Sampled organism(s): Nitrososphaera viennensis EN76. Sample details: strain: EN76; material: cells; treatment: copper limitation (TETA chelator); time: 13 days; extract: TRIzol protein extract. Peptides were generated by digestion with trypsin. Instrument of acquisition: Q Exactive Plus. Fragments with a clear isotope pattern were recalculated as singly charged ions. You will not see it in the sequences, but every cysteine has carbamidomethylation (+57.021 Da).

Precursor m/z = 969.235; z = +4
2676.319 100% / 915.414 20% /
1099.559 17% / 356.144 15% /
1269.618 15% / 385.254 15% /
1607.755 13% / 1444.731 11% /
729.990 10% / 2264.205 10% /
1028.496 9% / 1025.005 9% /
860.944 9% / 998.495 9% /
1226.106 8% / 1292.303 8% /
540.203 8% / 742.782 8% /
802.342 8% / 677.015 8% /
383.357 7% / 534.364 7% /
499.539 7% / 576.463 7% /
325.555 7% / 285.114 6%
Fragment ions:
y23 2676.319
b8 802.342
b9 915.414
b10 1028.496
b11 1099.559
int. PEE 356.144
Interpretation: LAGGIDCDLLAVPEESWGSALLYFTGNKEHNVELR - 60%
Observed mass: 3872.911 Da